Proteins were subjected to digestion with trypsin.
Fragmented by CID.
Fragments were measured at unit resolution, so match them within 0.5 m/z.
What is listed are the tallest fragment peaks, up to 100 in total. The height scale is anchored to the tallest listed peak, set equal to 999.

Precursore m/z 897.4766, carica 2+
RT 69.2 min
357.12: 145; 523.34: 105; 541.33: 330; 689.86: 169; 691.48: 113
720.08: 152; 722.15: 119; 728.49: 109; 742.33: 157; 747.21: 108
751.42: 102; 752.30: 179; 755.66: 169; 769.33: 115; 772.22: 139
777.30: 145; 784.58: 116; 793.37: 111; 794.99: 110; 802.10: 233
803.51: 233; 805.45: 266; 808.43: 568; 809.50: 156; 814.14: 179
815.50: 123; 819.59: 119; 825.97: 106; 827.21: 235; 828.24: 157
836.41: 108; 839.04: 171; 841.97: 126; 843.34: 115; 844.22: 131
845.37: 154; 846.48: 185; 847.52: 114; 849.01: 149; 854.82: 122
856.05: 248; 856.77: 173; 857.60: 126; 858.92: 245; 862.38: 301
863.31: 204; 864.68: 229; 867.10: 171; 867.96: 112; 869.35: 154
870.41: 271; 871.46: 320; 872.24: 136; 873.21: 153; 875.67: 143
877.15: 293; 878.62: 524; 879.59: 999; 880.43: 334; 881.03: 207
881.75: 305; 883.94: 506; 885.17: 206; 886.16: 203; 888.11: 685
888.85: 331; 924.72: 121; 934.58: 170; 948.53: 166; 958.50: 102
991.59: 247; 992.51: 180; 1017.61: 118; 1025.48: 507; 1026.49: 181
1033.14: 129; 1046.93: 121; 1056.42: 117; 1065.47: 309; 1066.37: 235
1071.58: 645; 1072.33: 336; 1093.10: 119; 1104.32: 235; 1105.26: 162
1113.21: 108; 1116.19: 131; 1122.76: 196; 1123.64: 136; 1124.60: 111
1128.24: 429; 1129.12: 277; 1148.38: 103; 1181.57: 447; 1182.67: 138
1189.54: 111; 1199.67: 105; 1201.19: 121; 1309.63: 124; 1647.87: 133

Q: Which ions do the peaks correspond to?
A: y7 (777.30), y8 (878.62), y9 (1025.48), y11 (1181.57), y12 (1309.63), y15^2 (805.45), y16^2 (862.38), b8 (769.33), b10 (1017.61), b16 (1647.87), b8-H2O (751.42), b8-NH3 (752.30), precursor-H2O^2 (888.11), y9 isotope (1026.49), y11 isotope (1182.67)

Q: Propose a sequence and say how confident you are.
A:
1) ALVNSQGVFTSDMALIK | 99%

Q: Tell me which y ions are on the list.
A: y7, y8, y9, y11, y12, y15 and y16.

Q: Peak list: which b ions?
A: b8, b10 and b16.